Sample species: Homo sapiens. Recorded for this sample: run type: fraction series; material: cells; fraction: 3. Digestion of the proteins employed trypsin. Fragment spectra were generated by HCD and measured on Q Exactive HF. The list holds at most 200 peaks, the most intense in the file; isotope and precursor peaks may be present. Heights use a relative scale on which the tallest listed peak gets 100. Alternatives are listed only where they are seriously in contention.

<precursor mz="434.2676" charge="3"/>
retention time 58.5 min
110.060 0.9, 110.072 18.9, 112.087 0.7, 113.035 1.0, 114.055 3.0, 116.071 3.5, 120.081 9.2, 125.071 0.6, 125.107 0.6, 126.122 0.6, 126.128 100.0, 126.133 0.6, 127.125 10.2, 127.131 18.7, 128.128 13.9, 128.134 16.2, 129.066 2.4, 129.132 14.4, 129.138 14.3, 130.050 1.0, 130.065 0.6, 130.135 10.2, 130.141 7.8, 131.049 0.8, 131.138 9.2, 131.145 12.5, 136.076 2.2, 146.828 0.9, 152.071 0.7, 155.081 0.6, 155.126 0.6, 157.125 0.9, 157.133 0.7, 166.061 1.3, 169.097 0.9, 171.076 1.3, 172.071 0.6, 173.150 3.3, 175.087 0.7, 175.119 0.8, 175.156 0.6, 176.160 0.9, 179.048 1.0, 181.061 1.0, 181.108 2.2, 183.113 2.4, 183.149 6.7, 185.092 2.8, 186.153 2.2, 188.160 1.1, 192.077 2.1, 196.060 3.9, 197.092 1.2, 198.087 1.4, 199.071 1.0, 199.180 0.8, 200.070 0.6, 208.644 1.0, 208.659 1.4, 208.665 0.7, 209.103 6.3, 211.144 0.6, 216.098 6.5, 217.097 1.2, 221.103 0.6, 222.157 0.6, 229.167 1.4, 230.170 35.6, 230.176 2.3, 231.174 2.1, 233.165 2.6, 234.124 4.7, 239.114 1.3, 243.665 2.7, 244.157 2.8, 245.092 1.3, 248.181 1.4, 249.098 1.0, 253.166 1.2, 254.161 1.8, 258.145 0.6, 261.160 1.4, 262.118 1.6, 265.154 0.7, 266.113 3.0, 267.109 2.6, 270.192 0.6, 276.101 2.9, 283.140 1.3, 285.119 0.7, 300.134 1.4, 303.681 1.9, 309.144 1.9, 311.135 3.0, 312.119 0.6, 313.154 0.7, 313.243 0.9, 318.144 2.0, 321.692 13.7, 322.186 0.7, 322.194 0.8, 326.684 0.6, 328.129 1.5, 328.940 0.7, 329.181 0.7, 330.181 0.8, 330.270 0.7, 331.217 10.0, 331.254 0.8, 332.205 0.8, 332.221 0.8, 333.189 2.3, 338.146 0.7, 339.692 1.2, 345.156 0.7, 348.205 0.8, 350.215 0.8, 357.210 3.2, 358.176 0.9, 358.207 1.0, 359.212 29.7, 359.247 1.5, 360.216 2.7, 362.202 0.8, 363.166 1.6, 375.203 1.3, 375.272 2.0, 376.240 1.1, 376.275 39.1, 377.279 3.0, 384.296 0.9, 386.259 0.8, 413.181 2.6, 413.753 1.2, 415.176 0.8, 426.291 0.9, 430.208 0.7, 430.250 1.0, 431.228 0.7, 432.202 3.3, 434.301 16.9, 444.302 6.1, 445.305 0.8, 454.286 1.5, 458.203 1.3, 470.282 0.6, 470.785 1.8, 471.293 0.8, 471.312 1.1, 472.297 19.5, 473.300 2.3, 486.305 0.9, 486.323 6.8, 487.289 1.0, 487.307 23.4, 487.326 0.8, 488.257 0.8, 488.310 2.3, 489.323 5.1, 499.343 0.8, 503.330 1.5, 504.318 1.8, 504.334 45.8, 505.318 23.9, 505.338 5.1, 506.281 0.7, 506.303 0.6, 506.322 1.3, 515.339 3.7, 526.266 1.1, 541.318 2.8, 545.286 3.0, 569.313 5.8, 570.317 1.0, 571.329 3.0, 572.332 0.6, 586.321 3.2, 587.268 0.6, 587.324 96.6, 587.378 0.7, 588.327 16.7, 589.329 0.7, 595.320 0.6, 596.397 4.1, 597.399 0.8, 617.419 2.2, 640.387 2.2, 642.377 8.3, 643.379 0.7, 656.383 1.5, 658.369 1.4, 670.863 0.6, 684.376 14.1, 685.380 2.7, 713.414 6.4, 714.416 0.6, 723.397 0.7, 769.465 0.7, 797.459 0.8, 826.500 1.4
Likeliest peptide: (tmt)-ELDPIQK(tmt), high, 99%
Mods: a TMT 6/10/11-plex tag on the N-terminus and a TMT 6/10/11-plex tag on K7
Calculated monoisotopic mass: 1299.7804 Da
Source protein: ATP synthase peripheral stalk subunit F6, mitochondrial (ATP5PF, P18859)
Order not fixed by the main ion series: none
Ions assigned: tag reporter (126.122), tag reporter (126.128), tag reporter (126.133), tag reporter (127.125), tag reporter (127.131), tag reporter (128.128), tag reporter (128.134), tag reporter (129.132), tag reporter (129.138), tag reporter (130.135), tag reporter (130.141), tag reporter (131.138), tag reporter (131.145), int. PI-CO (183.149), int. PI (211.144), whole tag (230.170), whole tag 13C (231.174), y2-NH3^2+ (244.157), a1 (331.217), a1 13C (332.221), b1 (359.212), y1-NH3 (359.247), b1 13C (360.216), y1 (376.275), y1 13C (377.279), a2 (444.302), a2 13C (445.305), b2-H2O (454.286), b2 (472.297), b2 13C (473.300), y2-H2O (486.323), y2-NH3 (487.307), y2-H2O 13C (487.326), y2-NH3 13C (488.310), y2 (504.334), y2 13C (505.338), b3-H2O (569.313), b3-H2O 13C (570.317), b3 (587.324), b3 13C (588.327), b3 13C2 (589.329), y3 (617.419), a4 (656.383), b4 (684.376), b4 13C (685.380), a5 (769.465), b5 (797.459)